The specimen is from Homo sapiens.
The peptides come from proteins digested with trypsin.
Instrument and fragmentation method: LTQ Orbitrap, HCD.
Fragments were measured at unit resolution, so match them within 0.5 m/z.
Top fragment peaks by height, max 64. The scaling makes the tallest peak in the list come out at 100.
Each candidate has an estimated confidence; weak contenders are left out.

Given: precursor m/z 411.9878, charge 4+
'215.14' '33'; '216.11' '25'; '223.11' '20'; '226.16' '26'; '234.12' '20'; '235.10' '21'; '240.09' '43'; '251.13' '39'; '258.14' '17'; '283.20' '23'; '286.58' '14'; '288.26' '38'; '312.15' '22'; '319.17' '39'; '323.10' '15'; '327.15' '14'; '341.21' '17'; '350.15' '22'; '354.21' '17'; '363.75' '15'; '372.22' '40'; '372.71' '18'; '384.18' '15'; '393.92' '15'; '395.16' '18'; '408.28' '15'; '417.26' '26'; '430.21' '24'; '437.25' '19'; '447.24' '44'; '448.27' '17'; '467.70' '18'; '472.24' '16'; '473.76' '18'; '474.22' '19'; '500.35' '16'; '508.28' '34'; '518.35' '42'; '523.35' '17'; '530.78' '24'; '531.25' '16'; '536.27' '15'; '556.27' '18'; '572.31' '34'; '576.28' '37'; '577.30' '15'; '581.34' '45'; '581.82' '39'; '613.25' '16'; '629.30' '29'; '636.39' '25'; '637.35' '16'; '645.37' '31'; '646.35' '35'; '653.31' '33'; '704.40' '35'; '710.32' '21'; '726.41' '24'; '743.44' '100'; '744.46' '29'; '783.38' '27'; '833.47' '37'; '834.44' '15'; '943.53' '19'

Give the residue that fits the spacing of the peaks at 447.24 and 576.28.
Difference 129.04, in line with glutamate (E) (residue mass 129.04).

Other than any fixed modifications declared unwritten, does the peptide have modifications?
None to report.

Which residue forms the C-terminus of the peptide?
Arginine, i.e. R.

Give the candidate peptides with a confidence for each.
LLEKTNLEKEKGSR
Match confidence: confident

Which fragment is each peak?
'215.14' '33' [?]; '216.11' '25' [?]; '223.11' '20' [?]; '226.16' '26' [?]; '234.12' '20' [?]; '235.10' '21' [?]; '240.09' '43' [?]; '251.13' '39' [?]; '258.14' '17' [?]; '283.20' '23' [?]; '286.58' '14' [?]; '288.26' '38' [?]; '312.15' '22' [?]; '319.17' '39' [y3]; '323.10' '15' [?]; '327.15' '14' [?]; '341.21' '17' [?]; '350.15' '22' [?]; '354.21' '17' [?]; '363.75' '15' [?]; '372.22' '40' [?]; '372.71' '18' [?]; '384.18' '15' [?]; '393.92' '15' [?]; '395.16' '18' [?]; '408.28' '15' [?]; '417.26' '26' [y7^2]; '430.21' '24' [y4-17]; '437.25' '19' [?]; '447.24' '44' [y4]; '448.27' '17' [y4 isotope]; '467.70' '18' [?]; '472.24' '16' [?]; '473.76' '18' [y8^2 or y12^3]; '474.22' '19' [?]; '500.35' '16' [?]; '508.28' '34' [?]; '518.35' '42' [?]; '523.35' '17' [?]; '530.78' '24' [y9^2]; '531.25' '16' [?]; '536.27' '15' [?]; '556.27' '18' [?]; '572.31' '34' [?]; '576.28' '37' [y5]; '577.30' '15' [y5 isotope]; '581.34' '45' [y10^2]; '581.82' '39' [?]; '613.25' '16' [?]; '629.30' '29' [?]; '636.39' '25' [?]; '637.35' '16' [?]; '645.37' '31' [y11^2]; '646.35' '35' [?]; '653.31' '33' [?]; '704.40' '35' [y6]; '710.32' '21' [?]; '726.41' '24' [?]; '743.44' '100' [?]; '744.46' '29' [?]; '783.38' '27' [?]; '833.47' '37' [y7]; '834.44' '15' [y7 isotope]; '943.53' '19' [?]